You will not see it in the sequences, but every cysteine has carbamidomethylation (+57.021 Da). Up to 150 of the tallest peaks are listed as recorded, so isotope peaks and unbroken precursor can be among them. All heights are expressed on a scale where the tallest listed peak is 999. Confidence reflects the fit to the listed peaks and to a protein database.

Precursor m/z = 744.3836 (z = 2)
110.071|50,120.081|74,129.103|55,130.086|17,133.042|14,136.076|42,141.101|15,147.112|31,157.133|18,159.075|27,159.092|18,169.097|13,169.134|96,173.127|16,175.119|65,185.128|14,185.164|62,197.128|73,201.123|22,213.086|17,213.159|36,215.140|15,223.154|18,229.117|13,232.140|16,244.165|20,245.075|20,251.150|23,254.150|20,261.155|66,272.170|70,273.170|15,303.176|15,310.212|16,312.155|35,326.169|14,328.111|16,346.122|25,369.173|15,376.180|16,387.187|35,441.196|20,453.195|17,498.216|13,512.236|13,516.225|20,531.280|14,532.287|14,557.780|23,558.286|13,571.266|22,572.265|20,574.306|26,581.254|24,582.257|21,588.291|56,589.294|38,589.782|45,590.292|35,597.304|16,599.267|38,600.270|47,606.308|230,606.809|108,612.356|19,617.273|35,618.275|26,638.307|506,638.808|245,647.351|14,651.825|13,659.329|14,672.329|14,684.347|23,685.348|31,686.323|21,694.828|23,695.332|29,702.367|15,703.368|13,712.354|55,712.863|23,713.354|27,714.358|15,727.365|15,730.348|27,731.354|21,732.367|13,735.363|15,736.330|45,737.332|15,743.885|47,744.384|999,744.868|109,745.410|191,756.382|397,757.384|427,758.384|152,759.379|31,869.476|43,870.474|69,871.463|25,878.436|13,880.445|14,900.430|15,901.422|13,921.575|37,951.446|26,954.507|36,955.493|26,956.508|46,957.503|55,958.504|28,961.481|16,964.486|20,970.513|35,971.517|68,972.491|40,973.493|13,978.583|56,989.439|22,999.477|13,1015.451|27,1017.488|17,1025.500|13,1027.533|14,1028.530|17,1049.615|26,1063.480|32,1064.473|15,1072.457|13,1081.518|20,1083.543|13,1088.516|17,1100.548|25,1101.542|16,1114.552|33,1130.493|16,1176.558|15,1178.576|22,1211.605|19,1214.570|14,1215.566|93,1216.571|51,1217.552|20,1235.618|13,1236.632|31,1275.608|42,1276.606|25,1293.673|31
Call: LVPPGIM[Oxidation]M[Oxidation]QIDGGK
How sure: strong
Mods: oxidation on M7 and oxidation on M8; Chemical formula: C64H110N16O20S2; Precursor mass error: +0.2 ppm; Bonds covered: 5 of 13; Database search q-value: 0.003; Taxon: Rhizobium johnstonii
Interpreted peaks:
744.384 prec^2+
638.307 y12^2+
638.808 y12^2+ isotope
606.308 y12-CH4SO^2+
606.809 y12-CH4SO^2+ isotope
261.155 y3
185.164 a2
129.103 y1-H2O
589.782 y11^2+
1275.608 y12
213.159 b2
1114.552 y11-CH4SO
1063.480 y10-H2O
147.112 y1
1276.606 y12 isotope
557.780 y11-CH4SO^2+
1211.605 y12-CH4SO
130.086 y1-NH3
376.180 y4
310.212 b3
558.286 y11-CH4SO^2+ isotope

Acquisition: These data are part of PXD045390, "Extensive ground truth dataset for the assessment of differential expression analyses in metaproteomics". Enzyme used for proteolysis: trypsin. Setup: Orbitrap Exploris 480, HCD.